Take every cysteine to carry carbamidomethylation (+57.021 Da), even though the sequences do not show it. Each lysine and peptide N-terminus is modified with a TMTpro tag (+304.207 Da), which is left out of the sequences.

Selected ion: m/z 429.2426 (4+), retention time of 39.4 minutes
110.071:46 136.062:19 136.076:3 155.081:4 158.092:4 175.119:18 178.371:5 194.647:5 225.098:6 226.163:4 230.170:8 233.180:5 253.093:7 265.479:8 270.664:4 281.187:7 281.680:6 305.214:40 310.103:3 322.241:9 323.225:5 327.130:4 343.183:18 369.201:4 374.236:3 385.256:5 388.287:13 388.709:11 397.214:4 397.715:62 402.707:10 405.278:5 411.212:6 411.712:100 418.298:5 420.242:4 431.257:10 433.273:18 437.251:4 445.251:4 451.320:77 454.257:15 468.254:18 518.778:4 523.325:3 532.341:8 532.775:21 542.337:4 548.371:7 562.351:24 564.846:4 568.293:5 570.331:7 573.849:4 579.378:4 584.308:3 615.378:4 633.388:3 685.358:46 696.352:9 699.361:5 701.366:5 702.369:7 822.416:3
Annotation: 451.320 is y1, 226.163 is y1++, 579.378 is y2, 433.273 is b1, 570.331 is b2, 685.358 is b3, 343.183 is b3++, 822.416 is b4, 411.712 is b4++, 468.254 is b5++, 532.775 is b6++, 568.293 is b7++, 562.351 is y2-NH3, 281.680 is y2-NH3++, 633.388 is y3-NH3, 402.707 is b4-H2O++, 405.278 is a1, 542.337 is a2, 225.098 is int HD-CO, 253.093 is int HD, 110.071 is immonium H, 305.214 is whole tag
Putative peptide: QHDHLEAQK
ID confidence: 0.99
Alternatives: none
Modified residues: only the fixed ones | Formula: C62[13C]14H122N18[15N]4O22 | Calculated monoisotopic mass: 1712.9455 Da | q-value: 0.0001 | Species: Mus musculus

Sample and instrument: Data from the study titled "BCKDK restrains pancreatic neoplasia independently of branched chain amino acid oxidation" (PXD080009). The biological material was derived from Mus musculus. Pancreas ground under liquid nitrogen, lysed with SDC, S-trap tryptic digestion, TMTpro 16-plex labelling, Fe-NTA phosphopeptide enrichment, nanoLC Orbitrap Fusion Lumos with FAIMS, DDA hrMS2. Conditions of this sample: material: pancreas tissue; extract: phosphopeptide enrichment (Fe-NTA). The digest was prepared with trypsin. Note that the data were acquired on Orbitrap Fusion Lumos with HCD fragmentation.